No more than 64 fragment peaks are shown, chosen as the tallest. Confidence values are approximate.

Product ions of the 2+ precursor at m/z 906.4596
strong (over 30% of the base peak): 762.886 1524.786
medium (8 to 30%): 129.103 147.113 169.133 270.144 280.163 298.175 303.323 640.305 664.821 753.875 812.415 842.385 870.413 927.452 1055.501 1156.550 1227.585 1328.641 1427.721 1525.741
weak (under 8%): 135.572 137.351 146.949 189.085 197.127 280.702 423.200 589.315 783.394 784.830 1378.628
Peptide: TSVPVTATQGSGHEDVVK, 0.99
Modifications: none
Formula: C76H126N22O29
Calculated mass: 1810.9061 Da
Precursor error: -0.8 ppm
Matched intensity: 82%
Cleavages seen: 12 of 17
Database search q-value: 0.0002
Observed mass: 1810.905 Da
Assignments: y1-H2O = 129.103, y1 = 147.113, int(VP-CO) = 169.133, b2 = 189.085, int(VP) = 197.127, b3-H2O = 270.144, int(PVT-H2O) = 280.163, int(PVT) = 298.175, y5 = 589.315, y13^2 = 664.821, y15-H2O^2 = 753.875, y15^2 = 762.886, y7 = 783.394, y16^2 = 812.415, y8 = 870.413, y9 = 927.452, y10 = 1055.501, y11 = 1156.550, y12 = 1227.585, y13 = 1328.641, y14 = 1427.721, y15 = 1524.786

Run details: The peptides result from digestion with trypsin. Fragmented by HCD.